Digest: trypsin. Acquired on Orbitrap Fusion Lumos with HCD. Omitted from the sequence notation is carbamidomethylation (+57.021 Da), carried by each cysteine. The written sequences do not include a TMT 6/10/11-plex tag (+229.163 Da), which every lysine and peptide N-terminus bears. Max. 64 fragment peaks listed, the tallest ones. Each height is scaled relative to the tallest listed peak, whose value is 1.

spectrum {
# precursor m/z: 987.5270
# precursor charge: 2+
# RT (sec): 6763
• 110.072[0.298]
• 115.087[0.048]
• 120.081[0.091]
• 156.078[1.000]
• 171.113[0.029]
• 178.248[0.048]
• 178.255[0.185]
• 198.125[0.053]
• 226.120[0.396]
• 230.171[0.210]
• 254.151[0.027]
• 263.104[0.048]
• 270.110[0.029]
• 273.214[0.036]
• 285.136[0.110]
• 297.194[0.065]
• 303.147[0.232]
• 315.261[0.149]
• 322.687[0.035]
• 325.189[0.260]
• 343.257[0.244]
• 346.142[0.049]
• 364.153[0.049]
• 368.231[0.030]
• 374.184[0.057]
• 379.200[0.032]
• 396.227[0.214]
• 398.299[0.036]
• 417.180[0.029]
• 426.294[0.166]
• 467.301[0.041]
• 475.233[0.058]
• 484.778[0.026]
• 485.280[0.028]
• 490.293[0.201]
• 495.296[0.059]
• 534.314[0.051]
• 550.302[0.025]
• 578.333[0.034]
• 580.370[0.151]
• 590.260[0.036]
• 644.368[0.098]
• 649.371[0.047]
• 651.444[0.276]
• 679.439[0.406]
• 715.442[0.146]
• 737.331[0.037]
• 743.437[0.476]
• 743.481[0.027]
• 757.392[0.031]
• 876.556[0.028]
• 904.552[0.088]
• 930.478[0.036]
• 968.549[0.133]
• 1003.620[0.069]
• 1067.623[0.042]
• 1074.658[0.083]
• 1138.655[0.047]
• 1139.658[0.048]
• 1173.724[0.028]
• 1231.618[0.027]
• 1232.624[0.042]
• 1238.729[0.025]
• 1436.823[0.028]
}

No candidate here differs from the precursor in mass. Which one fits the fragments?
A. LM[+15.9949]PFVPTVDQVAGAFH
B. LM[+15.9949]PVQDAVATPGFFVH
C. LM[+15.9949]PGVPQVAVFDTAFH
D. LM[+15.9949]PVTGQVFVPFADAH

LM[+15.9949]PGVPQVAVFDTAFH (C). In terms of matched b and y ions, the counts are 5 for A, 3 for B, 14 for C and 3 for D.

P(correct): 0.98
Explained peaks: imm. H 110.072, imm. F 120.081, y1 156.078, internal VA 171.113, internal PQ-28 198.125, internal PQ 226.120, tag ion 230.171, internal PGV 254.151, internal FD 263.104, y2-18 285.136, y2 303.147, a1 315.261, internal VPQ 325.189, b1 343.257, internal FDT-18 346.142, internal FDT 364.153, y3 374.184, internal PQVA 396.227, b2-64 426.294, y4 475.233, b2 490.293, internal PQVAV 495.296, internal PGVPQV 578.333, b4-64 580.370, y5 590.260, b4 644.368, b5-64 679.439, a5 715.442, y6 737.331, b5 743.437, b7-64 904.552, b7 968.549, b8-64 1003.620, b8 1067.623, b9-64 1074.658, b9 1138.655, b9 iso1 1139.658, b10-64 1173.724, y11 1231.618